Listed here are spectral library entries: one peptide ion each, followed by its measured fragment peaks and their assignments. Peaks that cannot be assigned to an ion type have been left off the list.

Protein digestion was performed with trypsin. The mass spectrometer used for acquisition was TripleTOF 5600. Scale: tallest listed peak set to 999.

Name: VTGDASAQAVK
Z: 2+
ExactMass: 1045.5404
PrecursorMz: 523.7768
147.12 64 (y1)
173.13 264 (a2)
201.13 114 (b2)
240.14 80 (b3-H2O)
373.17 64 (b4)
445.28 65 (y4)
516.32 110 (y5)
674.39 294 (y7)
783.35 64 (b9-H2O)
789.40 245 (y8)
846.43 999 (y9)
929.47 64 (y10-H2O)
947.48 441 (y10)
Confidence: near certain

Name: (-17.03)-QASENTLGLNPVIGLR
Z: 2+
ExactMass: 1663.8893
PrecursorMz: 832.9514
216.10 75 (NT internal)
345.22 182 (y3)
381.14 121 (b4-H2O)
458.30 107 (y4)
596.23 521 (b6-H2O)
614.25 304 (b6)
654.43 539 (y6)
709.31 151 (b7-H2O)
751.44 45 (y7-NH3)
767.33 75 (b8-NH3)
768.47 414 (y7)
784.36 90 (b8)
880.40 49 (b9-NH3)
938.58 999 (y9)
1051.67 398 (y10)
1152.70 199 (y11)
1266.75 92 (y12)
Confidence: near certain

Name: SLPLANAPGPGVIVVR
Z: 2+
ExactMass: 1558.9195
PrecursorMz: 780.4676
173.13 23 (a2)
183.15 46 (LP-CO internal)
211.14 90 (LP internal)
257.12 28 (ANA internal)
274.19 32 (y2)
282.18 107 (PLA internal)
298.17 64 (b3)
393.25 35 (b4-H2O)
396.22 78 (PLAN internal)
447.28 24 (y9^2+)
464.29 55 (b5-H2O)
467.26 140 (PLANA internal)
482.29 43 (b5)
639.38 20 (a7)
649.37 78 (b7-H2O)
667.37 73 (b7)
680.41 68 (y14^2+)
739.48 49 (y7)
796.51 67 (y8)
876.52 32 (y9-NH3)
893.56 999 (y9)
947.58 17 (y10-NH3)
964.60 159 (y10)
1061.60 26 (y11-NH3)
1078.64 270 (y11)
1149.67 244 (y12)
1262.74 40 (y13)
1359.81 63 (y14)
Confidence: near certain

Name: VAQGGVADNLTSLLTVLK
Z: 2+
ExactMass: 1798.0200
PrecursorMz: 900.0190
299.17 314 (b3)
356.20 449 (b4)
413.22 438 (b5)
460.32 561 (y4)
512.28 449 (b6)
573.39 432 (y5)
874.55 870 (y8)
925.49 185 (b10)
1101.70 551 (y10)
1216.73 903 (y11)
1269.75 308 (y12-H2O)
1270.70 123 (y12-NH3)
1287.76 999 (y12)
1368.82 123 (y13-H2O)
1386.83 247 (y13)
1422.75 123 (b15-H2O)
1443.84 510 (y14)
1500.87 870 (y15)
1521.83 202 (b16-H2O)
Confidence: near certain

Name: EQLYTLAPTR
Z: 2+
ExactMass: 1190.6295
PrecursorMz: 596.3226
136.08 77 (imm(Y))
240.10 273 (b2-H2O)
258.11 250 (b2)
353.18 390 (b3-H2O)
356.19 117 (y3-NH3)
371.19 106 (b3)
373.22 453 (y3)
427.23 112 (y4-NH3)
444.26 538 (y4)
516.24 85 (b4-H2O)
557.34 444 (y5)
617.30 117 (b5-H2O)
640.37 54 (y6-H2O)
658.39 999 (y6)
801.42 46 (b7-H2O)
803.44 114 (y7-H2O)
821.45 976 (y7)
934.53 704 (y8)
1045.55 44 (y9-NH3)
Confidence: near certain